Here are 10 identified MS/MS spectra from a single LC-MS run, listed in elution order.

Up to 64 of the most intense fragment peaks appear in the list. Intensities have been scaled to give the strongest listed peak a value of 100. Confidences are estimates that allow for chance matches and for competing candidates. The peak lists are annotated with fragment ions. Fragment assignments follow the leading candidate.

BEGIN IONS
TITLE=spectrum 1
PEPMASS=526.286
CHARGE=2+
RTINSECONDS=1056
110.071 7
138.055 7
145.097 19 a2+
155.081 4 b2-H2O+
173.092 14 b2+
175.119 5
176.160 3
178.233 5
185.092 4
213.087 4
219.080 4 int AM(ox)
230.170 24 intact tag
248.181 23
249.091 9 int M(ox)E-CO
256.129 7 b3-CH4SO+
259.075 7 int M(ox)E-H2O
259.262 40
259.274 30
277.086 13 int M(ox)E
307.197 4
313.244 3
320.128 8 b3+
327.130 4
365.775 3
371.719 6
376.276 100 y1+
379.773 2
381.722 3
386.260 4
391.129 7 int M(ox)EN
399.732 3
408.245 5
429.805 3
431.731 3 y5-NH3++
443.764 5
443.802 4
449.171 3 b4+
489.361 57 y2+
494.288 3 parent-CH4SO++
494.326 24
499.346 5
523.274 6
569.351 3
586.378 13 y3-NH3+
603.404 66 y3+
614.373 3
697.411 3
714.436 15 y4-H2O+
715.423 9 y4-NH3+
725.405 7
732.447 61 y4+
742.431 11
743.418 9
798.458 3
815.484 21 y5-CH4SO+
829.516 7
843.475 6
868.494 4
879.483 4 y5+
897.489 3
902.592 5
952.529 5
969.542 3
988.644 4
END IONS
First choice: TAM(ox)ENLK(tmt) (secure, 99%)

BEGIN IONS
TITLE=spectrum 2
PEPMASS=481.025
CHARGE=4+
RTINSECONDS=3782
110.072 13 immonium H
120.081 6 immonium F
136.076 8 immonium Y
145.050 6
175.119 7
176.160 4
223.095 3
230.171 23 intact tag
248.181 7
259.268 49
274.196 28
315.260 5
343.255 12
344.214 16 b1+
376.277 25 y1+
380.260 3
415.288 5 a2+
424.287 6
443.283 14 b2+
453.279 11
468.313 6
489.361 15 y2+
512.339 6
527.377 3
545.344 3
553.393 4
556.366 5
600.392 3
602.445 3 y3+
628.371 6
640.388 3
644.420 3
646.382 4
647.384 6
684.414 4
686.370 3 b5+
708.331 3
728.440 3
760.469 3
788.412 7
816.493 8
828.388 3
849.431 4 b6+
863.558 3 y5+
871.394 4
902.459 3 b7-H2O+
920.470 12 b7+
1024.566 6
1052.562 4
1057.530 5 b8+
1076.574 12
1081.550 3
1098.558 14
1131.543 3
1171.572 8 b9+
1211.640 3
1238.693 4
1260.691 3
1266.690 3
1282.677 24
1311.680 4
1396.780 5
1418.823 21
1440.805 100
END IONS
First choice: (tmt)-NVADGYAHNFLIK(tmt) with an M+1 precursor (secure, 99%)

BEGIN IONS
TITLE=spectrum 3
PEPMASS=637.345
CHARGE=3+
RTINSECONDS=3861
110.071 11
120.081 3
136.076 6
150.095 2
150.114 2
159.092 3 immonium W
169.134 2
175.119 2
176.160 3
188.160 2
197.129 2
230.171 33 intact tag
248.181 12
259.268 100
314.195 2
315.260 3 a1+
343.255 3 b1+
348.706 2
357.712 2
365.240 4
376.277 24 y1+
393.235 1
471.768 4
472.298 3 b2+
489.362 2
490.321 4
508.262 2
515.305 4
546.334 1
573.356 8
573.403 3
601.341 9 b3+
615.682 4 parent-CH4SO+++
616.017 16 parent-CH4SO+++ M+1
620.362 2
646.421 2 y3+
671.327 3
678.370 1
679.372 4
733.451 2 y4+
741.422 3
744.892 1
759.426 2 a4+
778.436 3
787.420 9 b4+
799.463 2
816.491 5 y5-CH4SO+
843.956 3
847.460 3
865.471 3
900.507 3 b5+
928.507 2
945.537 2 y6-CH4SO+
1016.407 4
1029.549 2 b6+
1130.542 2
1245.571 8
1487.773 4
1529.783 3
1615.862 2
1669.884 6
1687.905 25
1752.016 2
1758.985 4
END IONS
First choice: (tmt)-LEEWIEM(ox)SNRK(tmt) with an M+1 precursor (secure, 98%)

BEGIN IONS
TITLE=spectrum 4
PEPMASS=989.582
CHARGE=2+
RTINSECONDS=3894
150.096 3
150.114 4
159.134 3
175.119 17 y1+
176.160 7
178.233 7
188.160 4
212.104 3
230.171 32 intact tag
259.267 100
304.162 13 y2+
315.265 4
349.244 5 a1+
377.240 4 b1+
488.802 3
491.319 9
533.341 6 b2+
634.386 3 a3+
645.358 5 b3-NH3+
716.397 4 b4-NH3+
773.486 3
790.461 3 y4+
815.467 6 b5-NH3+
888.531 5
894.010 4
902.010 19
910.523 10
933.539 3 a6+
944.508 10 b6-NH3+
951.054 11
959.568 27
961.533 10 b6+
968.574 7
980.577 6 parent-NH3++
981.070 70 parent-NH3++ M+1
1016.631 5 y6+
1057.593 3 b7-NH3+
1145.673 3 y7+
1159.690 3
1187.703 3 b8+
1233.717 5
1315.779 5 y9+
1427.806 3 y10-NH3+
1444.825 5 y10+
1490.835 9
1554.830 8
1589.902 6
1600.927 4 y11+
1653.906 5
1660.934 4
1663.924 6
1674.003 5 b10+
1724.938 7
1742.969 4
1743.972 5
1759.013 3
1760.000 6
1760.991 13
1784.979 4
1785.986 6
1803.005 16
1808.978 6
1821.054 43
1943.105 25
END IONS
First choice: (tmt)-FREAVEILK(tmt)EER with an M+1 precursor (secure, 99%)

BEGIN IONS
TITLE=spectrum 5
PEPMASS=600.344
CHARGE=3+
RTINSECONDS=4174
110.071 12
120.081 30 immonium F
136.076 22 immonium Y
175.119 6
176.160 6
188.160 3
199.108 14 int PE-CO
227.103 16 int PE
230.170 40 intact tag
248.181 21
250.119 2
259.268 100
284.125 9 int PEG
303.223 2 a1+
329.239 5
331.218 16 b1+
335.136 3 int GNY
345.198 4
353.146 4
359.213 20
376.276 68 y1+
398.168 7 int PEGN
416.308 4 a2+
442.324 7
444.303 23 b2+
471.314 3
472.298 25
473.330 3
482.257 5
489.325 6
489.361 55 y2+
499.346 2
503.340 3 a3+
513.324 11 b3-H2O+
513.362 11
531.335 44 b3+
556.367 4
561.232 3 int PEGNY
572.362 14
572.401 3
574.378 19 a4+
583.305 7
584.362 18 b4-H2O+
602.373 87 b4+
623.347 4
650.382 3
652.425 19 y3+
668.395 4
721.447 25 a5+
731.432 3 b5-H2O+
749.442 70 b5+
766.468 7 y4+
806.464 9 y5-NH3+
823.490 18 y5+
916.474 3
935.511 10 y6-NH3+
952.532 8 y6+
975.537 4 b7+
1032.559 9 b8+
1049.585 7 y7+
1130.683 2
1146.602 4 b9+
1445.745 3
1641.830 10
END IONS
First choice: (tmt)-TISAFPEGNYLK(tmt) with an M+1 precursor (secure, 99%)

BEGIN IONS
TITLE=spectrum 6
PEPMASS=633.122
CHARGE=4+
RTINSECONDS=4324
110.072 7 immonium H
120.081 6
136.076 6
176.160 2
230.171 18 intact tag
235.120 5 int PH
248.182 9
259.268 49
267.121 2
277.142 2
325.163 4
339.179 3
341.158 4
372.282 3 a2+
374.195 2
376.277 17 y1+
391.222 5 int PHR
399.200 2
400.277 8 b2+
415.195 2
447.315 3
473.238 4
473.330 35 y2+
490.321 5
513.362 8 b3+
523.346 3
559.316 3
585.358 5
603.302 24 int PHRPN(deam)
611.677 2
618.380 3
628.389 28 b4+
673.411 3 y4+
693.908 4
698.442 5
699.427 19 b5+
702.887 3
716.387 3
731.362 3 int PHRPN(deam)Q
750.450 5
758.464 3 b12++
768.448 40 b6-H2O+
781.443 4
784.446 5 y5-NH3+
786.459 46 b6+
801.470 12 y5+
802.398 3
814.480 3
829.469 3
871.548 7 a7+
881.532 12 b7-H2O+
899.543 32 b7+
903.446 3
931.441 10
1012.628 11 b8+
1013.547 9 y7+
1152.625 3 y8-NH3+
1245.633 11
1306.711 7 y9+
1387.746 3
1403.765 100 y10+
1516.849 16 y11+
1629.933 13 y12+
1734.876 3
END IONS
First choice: (tmt)-GIIDASLLIPHRPN(deam)QAEPK(tmt) with an M+1 precursor (probable, 90%)

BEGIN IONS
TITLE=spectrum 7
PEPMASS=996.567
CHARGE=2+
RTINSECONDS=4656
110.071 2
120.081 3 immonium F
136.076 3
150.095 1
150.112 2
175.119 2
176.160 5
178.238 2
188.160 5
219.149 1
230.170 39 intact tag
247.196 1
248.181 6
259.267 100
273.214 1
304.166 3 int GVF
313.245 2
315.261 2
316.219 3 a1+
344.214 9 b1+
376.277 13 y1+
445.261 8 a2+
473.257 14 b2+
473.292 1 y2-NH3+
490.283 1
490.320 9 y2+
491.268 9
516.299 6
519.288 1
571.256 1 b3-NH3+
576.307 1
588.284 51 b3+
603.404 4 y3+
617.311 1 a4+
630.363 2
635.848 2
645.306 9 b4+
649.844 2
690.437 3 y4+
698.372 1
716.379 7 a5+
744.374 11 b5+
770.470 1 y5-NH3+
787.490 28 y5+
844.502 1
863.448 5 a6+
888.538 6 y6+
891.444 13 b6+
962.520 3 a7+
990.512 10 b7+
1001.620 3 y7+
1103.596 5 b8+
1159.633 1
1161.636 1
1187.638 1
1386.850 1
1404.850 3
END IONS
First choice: (tmt)-NEN(deam)GVFVLTPSLNK(tmt) with an M+1 precursor (probable, 90%)

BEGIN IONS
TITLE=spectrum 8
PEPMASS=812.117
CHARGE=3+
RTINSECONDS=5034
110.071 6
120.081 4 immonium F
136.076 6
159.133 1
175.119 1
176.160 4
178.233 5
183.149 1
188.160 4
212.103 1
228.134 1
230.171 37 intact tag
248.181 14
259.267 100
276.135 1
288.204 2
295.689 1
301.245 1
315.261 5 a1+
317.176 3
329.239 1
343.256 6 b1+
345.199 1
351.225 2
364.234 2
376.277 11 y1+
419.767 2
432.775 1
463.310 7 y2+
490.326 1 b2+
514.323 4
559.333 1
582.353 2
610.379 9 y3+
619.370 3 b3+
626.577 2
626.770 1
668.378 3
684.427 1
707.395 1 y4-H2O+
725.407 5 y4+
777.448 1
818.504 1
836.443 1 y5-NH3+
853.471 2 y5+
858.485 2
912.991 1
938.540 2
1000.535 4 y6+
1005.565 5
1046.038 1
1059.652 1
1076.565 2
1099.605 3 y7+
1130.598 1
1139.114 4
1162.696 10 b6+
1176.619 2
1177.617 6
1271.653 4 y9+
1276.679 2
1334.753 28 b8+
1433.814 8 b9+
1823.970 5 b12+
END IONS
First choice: (tmt)-LFEK(tmt)ADGDVFQDFSK(tmt) with an M+1 precursor (secure, 99%)

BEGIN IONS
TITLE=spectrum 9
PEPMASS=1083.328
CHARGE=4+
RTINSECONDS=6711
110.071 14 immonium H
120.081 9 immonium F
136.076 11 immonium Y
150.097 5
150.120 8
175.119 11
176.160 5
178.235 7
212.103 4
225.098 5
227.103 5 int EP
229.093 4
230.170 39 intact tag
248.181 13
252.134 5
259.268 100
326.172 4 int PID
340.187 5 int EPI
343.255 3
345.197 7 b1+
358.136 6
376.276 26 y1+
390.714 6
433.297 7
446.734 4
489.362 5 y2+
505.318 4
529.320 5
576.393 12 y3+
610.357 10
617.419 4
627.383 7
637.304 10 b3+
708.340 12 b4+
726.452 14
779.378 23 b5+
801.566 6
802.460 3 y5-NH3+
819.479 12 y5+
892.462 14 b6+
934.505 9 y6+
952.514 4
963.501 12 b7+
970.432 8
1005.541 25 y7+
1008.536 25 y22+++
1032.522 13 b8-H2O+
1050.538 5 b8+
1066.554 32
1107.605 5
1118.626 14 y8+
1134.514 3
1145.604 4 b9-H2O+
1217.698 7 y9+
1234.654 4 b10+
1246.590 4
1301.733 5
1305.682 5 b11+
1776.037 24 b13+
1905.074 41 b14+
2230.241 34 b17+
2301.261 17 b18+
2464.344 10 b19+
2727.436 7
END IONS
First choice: (tmt)-DYEAALASLAALK(tmt)EPIDAYFDHTM(ox)VIADNESLK(tmt) with an M+2 precursor (secure, 98%)

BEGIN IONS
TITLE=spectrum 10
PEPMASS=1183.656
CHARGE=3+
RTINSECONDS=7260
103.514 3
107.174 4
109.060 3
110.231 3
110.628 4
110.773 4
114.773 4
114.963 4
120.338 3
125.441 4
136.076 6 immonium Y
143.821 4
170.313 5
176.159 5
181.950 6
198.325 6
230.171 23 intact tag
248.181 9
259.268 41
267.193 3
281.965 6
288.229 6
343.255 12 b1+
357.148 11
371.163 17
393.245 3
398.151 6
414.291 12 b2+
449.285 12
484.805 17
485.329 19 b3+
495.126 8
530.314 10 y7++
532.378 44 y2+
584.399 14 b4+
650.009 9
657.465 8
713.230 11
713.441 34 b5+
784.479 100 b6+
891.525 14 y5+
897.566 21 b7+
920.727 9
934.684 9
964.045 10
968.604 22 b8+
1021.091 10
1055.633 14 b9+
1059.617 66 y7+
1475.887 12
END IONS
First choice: (tmt)-IAAVEAIASLVSEDELSADYVIPAPFDK(tmt)R with an M+1 precursor (probable, 90%)

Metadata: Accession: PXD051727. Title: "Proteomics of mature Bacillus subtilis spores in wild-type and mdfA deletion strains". Organism(s): Bacillus subtilis PY79. The sample: strain: PY79; material: mature spores; extract: high pH reversed-phase peptide fraction; fraction: 5. The peptides come from proteins digested with trypsin. Tandem mass spectra were obtained on Orbitrap Fusion.